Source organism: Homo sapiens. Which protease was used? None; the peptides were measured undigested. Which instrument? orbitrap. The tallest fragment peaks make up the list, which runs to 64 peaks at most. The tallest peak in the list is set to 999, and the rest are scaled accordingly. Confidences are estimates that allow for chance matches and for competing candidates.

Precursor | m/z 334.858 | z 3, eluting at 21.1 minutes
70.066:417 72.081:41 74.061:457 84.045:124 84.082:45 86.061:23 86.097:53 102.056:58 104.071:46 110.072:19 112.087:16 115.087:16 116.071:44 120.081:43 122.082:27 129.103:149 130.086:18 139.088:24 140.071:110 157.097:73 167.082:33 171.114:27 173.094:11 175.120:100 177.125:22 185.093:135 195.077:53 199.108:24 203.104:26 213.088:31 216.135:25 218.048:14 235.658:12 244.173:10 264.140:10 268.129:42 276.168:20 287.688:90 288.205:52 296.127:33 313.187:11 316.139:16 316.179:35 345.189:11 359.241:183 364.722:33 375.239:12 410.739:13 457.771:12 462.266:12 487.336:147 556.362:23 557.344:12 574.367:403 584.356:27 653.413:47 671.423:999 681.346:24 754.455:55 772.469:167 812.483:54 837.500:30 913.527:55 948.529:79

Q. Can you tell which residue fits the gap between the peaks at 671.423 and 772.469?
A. Taking the difference yields 101.046, in agreement with threonine (T), residue mass 101.048.

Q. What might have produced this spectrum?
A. ETTPSKALR (99%)

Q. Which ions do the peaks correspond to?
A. 671.423: y6 | 74.061: imm(T) | 70.066: imm(P) | 574.367: y5 | 359.241: y3 | 772.469: y7 | 487.336: y4 | 185.093: int. PS | 84.045: imm(E-H2O) | 175.120: y1 | 287.688: y5^2 | 157.097: int. PS-CO | 102.056: a1 | 754.455: y7-H2O | 86.097: imm(L/I) | 288.205: y2 | 653.413: y6-H2O | 84.082: imm(K-NH3) | 167.082: int. PS-H2O | 213.088: b2-H2O | 171.114: int. TP-CO | 203.104: a2 | 216.135: int. SK | 199.108: int. TP | 556.362: y5-H2O | 112.087: imm(R-NH3) | 235.658: y4-NH3^2 | 557.344: y5-NH3 | 313.187: int. PSK | 244.173: y4^2
Likely interfering peptide: STRPPSVTR, 3+, precursor 334.19. Ions: 276.168: y2 | 345.189: b3 | 375.239: y3 | 462.266: y4 | 913.527: y8